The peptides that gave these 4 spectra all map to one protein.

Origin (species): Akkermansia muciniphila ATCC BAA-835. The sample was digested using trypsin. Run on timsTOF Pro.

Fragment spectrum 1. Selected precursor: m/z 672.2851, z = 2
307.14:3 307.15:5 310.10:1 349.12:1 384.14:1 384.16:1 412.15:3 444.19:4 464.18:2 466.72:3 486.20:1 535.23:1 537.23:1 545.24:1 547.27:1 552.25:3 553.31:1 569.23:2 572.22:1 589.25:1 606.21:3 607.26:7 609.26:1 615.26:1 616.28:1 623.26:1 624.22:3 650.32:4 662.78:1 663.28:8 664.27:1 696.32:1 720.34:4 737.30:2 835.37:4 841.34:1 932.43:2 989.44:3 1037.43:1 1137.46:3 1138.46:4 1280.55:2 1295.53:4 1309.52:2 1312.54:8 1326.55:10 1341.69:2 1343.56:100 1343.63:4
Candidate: [Gln->pyro-Glu]-QENGPDLYHC[Carbamidomethyl]K
Probability correct: 99%
Labelled peaks:
307.14 3 ?
307.15 5 y2
310.10 1 ?
349.12 1 ?
384.14 1 ?
384.16 1 ?
412.15 3 b4
444.19 4 y3
464.18 2 ?
466.72 3 y7(2+)
486.20 1 ?
535.23 1 ?
537.23 1 ?
545.24 1 ?
547.27 1 ?
552.25 3 y9(2+)
553.31 1 ?
569.23 2 ?
572.22 1 ?
589.25 1 y4-H2O
606.21 3 b6-H2O
607.26 7 y4
609.26 1 ?
615.26 1 ?
616.28 1 ?
623.26 1 ?
624.22 3 b6
650.32 4 ?
662.78 1 ?
663.28 8 p-H2O(2+)
664.27 1 ?
696.32 1 ?
720.34 4 y5
737.30 2 b7
835.37 4 y6
841.34 1 ?
932.43 2 y7
989.44 3 y8
1037.43 1 b9
1137.46 3 ?
1138.46 4 ?
1280.55 2 ?
1295.53 4 ?
1309.52 2 ?
1312.54 8 ?
1326.55 10 ?
1341.69 2 ?
1343.56 100 p
1343.63 4 ?

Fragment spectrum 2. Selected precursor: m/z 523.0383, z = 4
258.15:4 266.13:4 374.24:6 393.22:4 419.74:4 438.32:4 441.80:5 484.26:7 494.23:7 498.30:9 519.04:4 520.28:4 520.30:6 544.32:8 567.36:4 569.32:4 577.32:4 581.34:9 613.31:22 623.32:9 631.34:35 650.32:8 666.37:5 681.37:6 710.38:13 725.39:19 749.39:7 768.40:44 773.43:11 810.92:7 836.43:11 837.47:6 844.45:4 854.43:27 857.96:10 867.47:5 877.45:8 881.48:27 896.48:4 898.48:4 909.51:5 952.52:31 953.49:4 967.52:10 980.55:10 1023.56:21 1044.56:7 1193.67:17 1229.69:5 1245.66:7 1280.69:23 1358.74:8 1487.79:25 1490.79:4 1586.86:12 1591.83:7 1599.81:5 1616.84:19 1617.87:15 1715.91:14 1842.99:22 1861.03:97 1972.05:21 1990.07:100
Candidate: VELRPVDSGLAALHQEVQK
Probability correct: 98%
Labelled peaks:
258.15 4 y2-NH3
266.13 4 int. HQ
374.24 6 y3
393.22 4 int. AALH
419.74 4 ?
438.32 4 ?
441.80 5 ?
484.26 7 ?
494.23 7 ?
498.30 9 b4
519.04 4 ?
520.28 4 ?
520.30 6 ?
544.32 8 ?
567.36 4 ?
569.32 4 b11(2+)
577.32 4 ?
581.34 9 ?
613.31 22 ?
623.32 9 ?
631.34 35 y5
650.32 8 ?
666.37 5 ?
681.37 6 ?
710.38 13 ?
725.39 19 ?
749.39 7 ?
768.40 44 y6
773.43 11 ?
810.92 7 ?
836.43 11 ?
837.47 6 ?
844.45 4 ?
854.43 27 ?
857.96 10 ?
867.47 5 ?
877.45 8 ?
881.48 27 y7
896.48 4 b8
898.48 4 ?
909.51 5 ?
952.52 31 y8
953.49 4 b9
967.52 10 ?
980.55 10 ?
1023.56 21 y9
1044.56 7 ?
1193.67 17 y11
1229.69 5 ?
1245.66 7 ?
1280.69 23 y12
1358.74 8 ?
1487.79 25 ?
1490.79 4 ?
1586.86 12 b15
1591.83 7 y15
1599.81 5 ?
1616.84 19 ?
1617.87 15 ?
1715.91 14 b16
1842.99 22 y17-H2O
1861.03 97 y17
1972.05 21 y18-H2O
1990.07 100 y18

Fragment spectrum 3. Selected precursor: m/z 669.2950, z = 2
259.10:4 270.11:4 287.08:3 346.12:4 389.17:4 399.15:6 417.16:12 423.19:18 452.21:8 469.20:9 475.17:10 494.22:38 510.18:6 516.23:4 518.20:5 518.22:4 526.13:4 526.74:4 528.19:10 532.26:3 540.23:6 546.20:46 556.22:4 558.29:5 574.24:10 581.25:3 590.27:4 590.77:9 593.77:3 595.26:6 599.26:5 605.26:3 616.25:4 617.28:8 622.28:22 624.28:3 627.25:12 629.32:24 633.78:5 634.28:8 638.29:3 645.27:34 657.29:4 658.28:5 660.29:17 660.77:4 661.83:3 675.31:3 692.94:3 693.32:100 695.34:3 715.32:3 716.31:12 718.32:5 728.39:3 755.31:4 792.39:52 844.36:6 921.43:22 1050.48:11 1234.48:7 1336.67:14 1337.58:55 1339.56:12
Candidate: ASEEEVAQAM[Oxidation]EK
Probability correct: 99%
Labelled peaks:
259.10 4 ?
270.11 4 b3-H2O
287.08 3 ?
346.12 4 int. SEE
389.17 4 a4
399.15 6 b4-H2O
417.16 12 b4
423.19 18 y3
452.21 8 y8-H2O(2+)
469.20 9 ?
475.17 10 int. SEEE
494.22 38 y4
510.18 6 ?
516.23 4 ?
518.20 5 a5
518.22 4 ?
526.13 4 ?
526.74 4 ?
528.19 10 b5-H2O
532.26 3 ?
540.23 6 ?
546.20 46 b5
556.22 4 ?
558.29 5 ?
574.24 10 ?
581.25 3 y10-H2O(2+)
590.27 4 y10(2+)
590.77 9 ?
593.77 3 ?
595.26 6 ?
599.26 5 ?
605.26 3 y5-NH3
616.25 4 ?
617.28 8 a6
622.28 22 y5
624.28 3 ?
627.25 12 b6-H2O
629.32 24 y6-CH4SO
633.78 5 y11(2+)
634.28 8 y11(2+)+i
638.29 3 ?
645.27 34 b6
657.29 4 ?
658.28 5 ?
660.29 17 p-H2O(2+)
660.77 4 p-NH3(2+)
661.83 3 ?
675.31 3 y6-H2O
692.94 3 ?
693.32 100 y6
695.34 3 ?
715.32 3 ?
716.31 12 b7
718.32 5 ?
728.39 3 y7-CH4SO
755.31 4 ?
792.39 52 y7
844.36 6 b8
921.43 22 y8
1050.48 11 y9
1234.48 7 ?
1336.67 14 ?
1337.58 55 p
1339.56 12 ?

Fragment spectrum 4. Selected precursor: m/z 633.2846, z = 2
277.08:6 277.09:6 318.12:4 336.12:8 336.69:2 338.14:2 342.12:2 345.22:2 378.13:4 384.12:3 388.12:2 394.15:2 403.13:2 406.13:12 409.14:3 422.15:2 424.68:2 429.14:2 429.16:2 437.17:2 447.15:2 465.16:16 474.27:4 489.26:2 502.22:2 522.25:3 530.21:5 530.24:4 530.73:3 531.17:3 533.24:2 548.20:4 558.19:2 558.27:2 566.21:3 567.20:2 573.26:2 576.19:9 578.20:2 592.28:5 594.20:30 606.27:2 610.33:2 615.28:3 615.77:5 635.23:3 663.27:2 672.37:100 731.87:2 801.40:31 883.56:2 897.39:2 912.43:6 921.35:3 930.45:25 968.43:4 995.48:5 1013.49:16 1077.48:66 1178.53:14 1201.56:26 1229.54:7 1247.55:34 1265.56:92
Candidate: STM[Oxidation]EEPTEGLR
Probability correct: 99%
Labelled peaks:
277.08 6 int. M[Oxidation]E
277.09 6 ?
318.12 4 b3-H2O
336.12 8 b3
336.69 2 y6(2+)
338.14 2 ?
342.12 2 ?
345.22 2 y3
378.13 4 int. TM[Oxidation]E
384.12 3 ?
388.12 2 int. M[Oxidation]EE-H2O
394.15 2 ?
403.13 2 ?
406.13 12 int. M[Oxidation]EE
409.14 3 ?
422.15 2 ?
424.68 2 ?
429.14 2 ?
429.16 2 ?
437.17 2 a4
447.15 2 b4-H2O
465.16 16 b4
474.27 4 y4
489.26 2 ?
502.22 2 ?
522.25 3 ?
530.21 5 b5-CH4SO
530.24 4 y9-H2O(2+)
530.73 3 y9-NH3(2+)
531.17 3 ?
533.24 2 ?
548.20 4 ?
558.19 2 ?
558.27 2 ?
566.21 3 a5
567.20 2 ?
573.26 2 ?
576.19 9 b5-H2O
578.20 2 ?
592.28 5 ?
594.20 30 b5
606.27 2 ?
610.33 2 ?
615.28 3 ?
615.77 5 ?
635.23 3 ?
663.27 2 ?
672.37 100 y6
731.87 2 ?
801.40 31 y7
883.56 2 ?
897.39 2 ?
912.43 6 y8-H2O
921.35 3 b8
930.45 25 y8
968.43 4 ?
995.48 5 ?
1013.49 16 y9-CH4SO
1077.48 66 y9
1178.53 14 y10
1201.56 26 ?
1229.54 7 ?
1247.55 34 ?
1265.56 92 p

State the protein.
Uncharacterized protein (Amuc_1704, B2UMG6).

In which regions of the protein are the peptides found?
STMEEPTEGLR (103-113), VELRPVDSGLAALHQEVQK (114-132), QENGPDLYHCK (160-170), ASEEEVAQAMEK (421-432).

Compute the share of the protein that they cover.
Coverage = 53/547 residues = 10%.